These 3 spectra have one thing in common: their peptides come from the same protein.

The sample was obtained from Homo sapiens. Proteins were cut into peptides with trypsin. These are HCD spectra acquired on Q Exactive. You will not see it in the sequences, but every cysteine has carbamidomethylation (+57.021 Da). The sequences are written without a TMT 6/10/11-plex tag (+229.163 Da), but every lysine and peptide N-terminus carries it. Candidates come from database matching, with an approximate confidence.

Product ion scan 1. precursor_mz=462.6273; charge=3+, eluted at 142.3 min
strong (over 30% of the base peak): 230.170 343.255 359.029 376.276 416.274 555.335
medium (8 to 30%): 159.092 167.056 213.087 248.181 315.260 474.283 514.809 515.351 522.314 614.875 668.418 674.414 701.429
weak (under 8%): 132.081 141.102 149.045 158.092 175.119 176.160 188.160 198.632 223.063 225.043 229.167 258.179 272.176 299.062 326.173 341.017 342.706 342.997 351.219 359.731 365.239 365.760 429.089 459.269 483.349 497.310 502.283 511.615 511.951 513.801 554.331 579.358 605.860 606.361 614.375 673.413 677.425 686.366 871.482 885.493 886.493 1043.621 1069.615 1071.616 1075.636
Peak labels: 376.276 [y_1], 359.731 [y_3²⁺], 416.274 [y_4²⁺], 1043.621 [y_6], 522.314 [y_6²⁺], 343.255 [b_1], 555.335 [b_3], 668.418 [b_4], 515.351 [y_2-NH3], 258.179 [y_2-NH3²⁺], 701.429 [y_3-NH3], 351.219 [y_3-NH3²⁺], 513.801 [y_6-NH3²⁺], 315.260 [a_1], 213.087 [internal-PD], 326.173 [internal-PDL], 159.092 [immonium W], 230.170 [cleaved tag]
Interpretation: LPDLWRK
Match confidence: highly likely

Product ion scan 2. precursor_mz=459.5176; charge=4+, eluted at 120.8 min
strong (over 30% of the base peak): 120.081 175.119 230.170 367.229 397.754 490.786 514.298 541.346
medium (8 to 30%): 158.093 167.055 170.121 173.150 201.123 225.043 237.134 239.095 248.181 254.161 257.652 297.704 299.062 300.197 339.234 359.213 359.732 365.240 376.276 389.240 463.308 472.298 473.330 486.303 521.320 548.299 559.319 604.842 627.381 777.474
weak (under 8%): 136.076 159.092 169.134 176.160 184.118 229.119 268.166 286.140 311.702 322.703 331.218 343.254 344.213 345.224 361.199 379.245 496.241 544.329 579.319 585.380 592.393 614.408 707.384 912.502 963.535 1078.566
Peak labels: 175.119 [y_1], 345.224 [y_3], 541.346 [y_5], 397.754 [y_7²⁺], 490.786 [y_9²⁺], 548.299 [y_10²⁺], 604.842 [y_11²⁺], 367.229 [b_1], 184.118 [b_1²⁺], 514.298 [b_2], 257.652 [b_2²⁺], 627.381 [b_3], 158.093 [y_1-NH3], 777.474 [y_7-NH3], 389.240 [y_7-NH3²⁺], 963.535 [y_9-NH3], 1078.566 [y_10-NH3], 339.234 [a_1], 486.303 [a_2], 201.123 [internal-LD-CO], 229.119 [internal-LD], 254.161 [internal-PR], 268.166 [internal-PVA], 286.140 [internal-LDG], 521.320 [internal-PRPVA], 120.081 [immonium F], 230.170 [cleaved tag]
Interpretation: HFLLDGEPRPVAVR
Match confidence: almost certain

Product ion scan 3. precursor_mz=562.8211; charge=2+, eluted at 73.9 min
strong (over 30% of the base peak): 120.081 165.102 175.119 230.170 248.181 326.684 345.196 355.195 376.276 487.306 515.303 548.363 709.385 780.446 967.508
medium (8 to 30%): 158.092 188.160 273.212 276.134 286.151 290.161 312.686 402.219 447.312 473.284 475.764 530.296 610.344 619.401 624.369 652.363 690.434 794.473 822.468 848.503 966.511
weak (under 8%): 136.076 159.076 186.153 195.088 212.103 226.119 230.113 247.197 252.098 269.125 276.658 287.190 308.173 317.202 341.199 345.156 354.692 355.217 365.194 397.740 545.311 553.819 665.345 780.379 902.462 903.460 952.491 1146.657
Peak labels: 175.119 [y_1], 473.284 [y_4], 610.344 [y_5], 780.446 [y_7], 345.196 [b_1], 402.219 [b_2], 515.303 [b_3], 652.363 [b_4], 326.684 [b_4²⁺], 709.385 [b_5], 355.195 [b_5²⁺], 822.468 [b_6], 475.764 [b_7²⁺], 158.092 [y_1-NH3], 286.151 [y_2-NH3], 317.202 [a_1], 487.306 [a_3], 624.369 [a_4], 794.473 [a_6], 553.819 [parent-H2O²⁺], 195.088 [internal-HG], 308.173 [internal-GLH], 365.194 [internal-GLHG], 230.170 [cleaved tag]
Interpretation: DGLHGIQR
Match confidence: almost certain

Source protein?
Laminin subunit alpha-3 (LAMA3, Q16787).